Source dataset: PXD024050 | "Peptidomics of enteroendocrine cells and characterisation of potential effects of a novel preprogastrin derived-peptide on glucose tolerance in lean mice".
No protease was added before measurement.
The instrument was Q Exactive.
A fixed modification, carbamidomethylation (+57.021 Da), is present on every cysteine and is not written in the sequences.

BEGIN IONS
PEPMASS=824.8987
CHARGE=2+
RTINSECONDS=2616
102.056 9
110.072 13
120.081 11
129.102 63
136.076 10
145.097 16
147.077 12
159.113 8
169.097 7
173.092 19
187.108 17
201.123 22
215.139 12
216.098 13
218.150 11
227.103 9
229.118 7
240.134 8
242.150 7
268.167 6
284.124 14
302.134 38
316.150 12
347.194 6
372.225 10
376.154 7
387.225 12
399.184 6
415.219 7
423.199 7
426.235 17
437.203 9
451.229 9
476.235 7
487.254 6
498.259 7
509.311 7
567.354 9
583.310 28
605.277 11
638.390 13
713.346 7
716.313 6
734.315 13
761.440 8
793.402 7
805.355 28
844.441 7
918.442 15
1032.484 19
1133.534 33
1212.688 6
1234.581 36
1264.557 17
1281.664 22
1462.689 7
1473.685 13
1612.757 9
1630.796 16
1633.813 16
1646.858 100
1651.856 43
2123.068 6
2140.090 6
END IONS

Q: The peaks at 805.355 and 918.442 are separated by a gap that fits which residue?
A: The residue matching the gap of 113.087 is leucine or isoleucine (L/I), residue mass 113.084.

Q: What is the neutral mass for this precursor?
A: Neutral mass = 2 × (m/z − 1.00728) = 1647.783 Da.

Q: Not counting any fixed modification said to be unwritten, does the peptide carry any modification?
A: No, none.

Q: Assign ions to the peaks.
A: 218.150 y2 +KA, 347.194 y3 +E, 476.235 y4 +E, 605.277 y5 +E, 734.315 y6 +E, 805.355 y7 +A, 918.442 y8 +L, 1032.484 y9 +N, 1133.534 y10 +T, 1234.581 y11 +T, 1462.689 y13 +DL, 187.108 b2 +VS, 302.134 b3 +D, 415.219 b4 +L, 844.441 b8, 201.123 y2-17, 716.313 y6-18, 169.097 b2-18, 284.124 b3-18, 498.259 b5-18, 713.346 b7-18, 159.113 a2, 387.225 a4, 316.150 int. SDL, 102.056 Imm-E

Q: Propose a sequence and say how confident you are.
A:
- VSDLTTNLAEEEEKA - 99%